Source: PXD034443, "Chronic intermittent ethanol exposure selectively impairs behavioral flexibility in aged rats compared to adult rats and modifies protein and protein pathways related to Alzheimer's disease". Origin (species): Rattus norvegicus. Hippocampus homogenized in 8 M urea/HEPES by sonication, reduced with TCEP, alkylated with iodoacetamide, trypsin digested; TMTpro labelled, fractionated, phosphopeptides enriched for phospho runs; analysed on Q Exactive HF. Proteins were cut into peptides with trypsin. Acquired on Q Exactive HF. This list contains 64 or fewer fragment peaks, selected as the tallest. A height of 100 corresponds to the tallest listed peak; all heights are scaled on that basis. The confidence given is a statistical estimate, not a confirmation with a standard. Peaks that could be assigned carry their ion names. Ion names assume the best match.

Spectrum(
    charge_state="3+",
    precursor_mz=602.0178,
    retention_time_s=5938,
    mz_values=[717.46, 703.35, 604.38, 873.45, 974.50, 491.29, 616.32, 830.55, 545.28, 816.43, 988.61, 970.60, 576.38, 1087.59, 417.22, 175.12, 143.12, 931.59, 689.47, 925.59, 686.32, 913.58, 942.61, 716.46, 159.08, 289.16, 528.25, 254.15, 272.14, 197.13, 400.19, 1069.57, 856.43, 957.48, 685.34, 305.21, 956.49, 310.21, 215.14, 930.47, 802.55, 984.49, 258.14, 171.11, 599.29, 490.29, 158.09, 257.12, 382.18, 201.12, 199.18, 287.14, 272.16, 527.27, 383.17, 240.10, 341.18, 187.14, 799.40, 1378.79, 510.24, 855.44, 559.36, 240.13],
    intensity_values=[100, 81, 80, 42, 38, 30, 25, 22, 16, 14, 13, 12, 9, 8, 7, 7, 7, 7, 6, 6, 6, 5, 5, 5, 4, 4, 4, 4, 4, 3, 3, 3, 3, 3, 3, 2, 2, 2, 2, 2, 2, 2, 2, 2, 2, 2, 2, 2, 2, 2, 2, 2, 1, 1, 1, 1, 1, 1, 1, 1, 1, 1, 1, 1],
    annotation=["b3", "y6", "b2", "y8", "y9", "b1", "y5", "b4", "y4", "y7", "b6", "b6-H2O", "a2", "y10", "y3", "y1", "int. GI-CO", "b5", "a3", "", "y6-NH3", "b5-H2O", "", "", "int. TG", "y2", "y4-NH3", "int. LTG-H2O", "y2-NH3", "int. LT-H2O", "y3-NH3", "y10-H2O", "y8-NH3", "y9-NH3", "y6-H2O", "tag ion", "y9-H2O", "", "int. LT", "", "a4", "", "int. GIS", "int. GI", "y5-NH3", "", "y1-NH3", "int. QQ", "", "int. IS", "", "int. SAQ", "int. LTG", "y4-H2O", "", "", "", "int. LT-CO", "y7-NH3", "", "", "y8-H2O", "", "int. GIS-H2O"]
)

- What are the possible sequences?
  (tmtpro)-WLLLTGISAQQNR, probability 99%

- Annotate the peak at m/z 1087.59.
  The ion at m/z 1087.59 is y10, corresponding to the last 10 residues (LTGISAQQNR), charge 1+.

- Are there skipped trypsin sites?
  There are none.

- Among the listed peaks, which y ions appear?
  y1, y2, y3, y4, y5, y6, y7, y8, y9 and y10.

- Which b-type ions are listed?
  b1, b2, b3, b4, b5 and b6.